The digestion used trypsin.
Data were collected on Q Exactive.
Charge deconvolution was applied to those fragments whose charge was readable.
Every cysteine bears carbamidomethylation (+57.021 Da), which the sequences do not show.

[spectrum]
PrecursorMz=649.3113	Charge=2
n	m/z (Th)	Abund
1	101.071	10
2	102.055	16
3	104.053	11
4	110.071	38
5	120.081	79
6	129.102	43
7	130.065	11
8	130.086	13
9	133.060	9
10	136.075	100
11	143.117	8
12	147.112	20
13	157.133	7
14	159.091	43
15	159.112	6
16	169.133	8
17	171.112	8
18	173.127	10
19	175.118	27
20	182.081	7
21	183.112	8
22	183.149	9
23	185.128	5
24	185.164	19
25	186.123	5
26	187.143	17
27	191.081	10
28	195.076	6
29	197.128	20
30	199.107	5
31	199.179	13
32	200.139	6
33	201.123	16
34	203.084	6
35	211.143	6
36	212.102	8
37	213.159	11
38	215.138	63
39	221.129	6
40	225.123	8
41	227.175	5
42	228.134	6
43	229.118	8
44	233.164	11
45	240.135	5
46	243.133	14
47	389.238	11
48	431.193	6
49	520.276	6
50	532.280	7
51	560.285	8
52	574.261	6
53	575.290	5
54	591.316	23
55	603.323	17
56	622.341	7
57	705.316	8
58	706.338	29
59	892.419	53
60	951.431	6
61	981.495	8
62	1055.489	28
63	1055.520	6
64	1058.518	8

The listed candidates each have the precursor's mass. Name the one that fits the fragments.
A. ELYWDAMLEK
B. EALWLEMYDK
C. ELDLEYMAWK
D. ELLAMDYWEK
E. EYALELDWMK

Selected: A, ELYWDAMLEK.

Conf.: firm
Marked peaks: imm. Y = 136.08 | a2 = 215.14 | y7 = 892.42 | imm. W = 159.09 | y1-H2O = 129.10 | y6 = 706.34 | y8 = 1055.49 | y5 = 591.32 | y1 = 147.11 | a1 = 102.06 | b2 = 243.13 | y1-NH3 = 130.09 | imm. M = 104.05 | y3 = 389.24 | b2-H2O = 225.12 | internal-DAML = 431.19 | y4 = 520.28 | b4-H2O = 574.26 | internal-AM = 203.08